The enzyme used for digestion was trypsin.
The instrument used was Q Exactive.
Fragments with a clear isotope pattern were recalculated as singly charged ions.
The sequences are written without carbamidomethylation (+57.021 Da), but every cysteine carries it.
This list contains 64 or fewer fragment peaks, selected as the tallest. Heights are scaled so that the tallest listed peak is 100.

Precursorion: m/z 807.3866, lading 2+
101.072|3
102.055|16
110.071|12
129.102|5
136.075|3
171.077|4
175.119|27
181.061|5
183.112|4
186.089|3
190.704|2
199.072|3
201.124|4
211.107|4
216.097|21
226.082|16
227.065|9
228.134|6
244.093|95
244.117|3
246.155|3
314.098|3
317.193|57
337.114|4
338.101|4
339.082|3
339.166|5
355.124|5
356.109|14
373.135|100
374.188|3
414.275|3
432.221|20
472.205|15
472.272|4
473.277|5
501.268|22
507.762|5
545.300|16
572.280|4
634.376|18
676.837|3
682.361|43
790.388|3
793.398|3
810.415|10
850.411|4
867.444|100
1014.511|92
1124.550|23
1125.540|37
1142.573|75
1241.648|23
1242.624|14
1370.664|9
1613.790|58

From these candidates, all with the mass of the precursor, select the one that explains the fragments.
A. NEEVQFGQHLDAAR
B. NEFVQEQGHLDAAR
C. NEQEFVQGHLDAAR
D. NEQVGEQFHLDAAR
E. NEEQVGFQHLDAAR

The answer is A.

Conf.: 99%
Annotated peaks: 175.119 is y1 | 246.155 is y2 | 317.193 is y3 | 432.221 is y4 | 545.300 is y5 | 682.361 is y6 | 810.415 is y7 | 867.444 is y8 | 1014.511 is y9 | 507.762 is y9^2+ | 1142.573 is y10 | 1241.648 is y11 | 1370.664 is y12 | 244.093 is b2 | 373.135 is b3 | 472.205 is b4 | 793.398 is y7-17 | 850.411 is y8-17 | 1124.550 is y10-18 | 1125.540 is y10-17 | 676.837 is y12-18^2+ | 226.082 is b2-18 | 227.065 is b2-17 | 355.124 is b3-18 | 356.109 is b3-17 | 216.097 is a2 | 186.089 is GQ internal | 228.134 is VQ internal | 101.072 is imm(Q) | 102.055 is imm(E) | 110.071 is imm(H)